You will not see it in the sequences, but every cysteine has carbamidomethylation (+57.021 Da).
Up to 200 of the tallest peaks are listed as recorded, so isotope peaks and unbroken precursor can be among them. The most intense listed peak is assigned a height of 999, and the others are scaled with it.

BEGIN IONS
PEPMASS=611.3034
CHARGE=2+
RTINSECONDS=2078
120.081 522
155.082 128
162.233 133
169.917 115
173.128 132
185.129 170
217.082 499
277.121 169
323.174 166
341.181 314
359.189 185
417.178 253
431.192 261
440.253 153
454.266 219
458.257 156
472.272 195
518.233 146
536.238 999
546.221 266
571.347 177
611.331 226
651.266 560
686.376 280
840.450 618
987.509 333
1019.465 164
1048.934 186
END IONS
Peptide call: IASSIVDPGFES 0.99
Formula: C54H84N12O20; Share of listed intensity explained: 80%; Bond coverage: 7 of 11; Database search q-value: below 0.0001; Source protein: Chromosome-partitioning protein Spo0J (spo0C, A0A0D8FU15); Residues: 289-300; Observed mass: 1220.592 Da; Residues the ladder does not order: I1-A2, P8-G9, E11-S12
Peak assignments: y5 536.238 | b9 840.450 | y6 651.266 | F immonium 120.081 | y2-H2O 217.082 | b10 987.509 | b4-H2O 341.181 | b7 686.376 | int. PGFE 431.192 | int. DPGF 417.178 | b5-H2O 454.266 | b5 472.272 | b4 359.189 | b6 571.347 | b2 185.129 | int. FE 277.121 | y10-H2O 1019.465 | y5-H2O 518.233 | int. PG 155.082

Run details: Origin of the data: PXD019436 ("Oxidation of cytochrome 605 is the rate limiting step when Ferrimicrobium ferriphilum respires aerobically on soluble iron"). Organism: Ferrimicrobium acidiphilum DSM 19497. The sample: strain: DSM 19497; material: cells. Digestion enzyme: trypsin. Spectra from Orbitrap Fusion, fragmentation method HCD.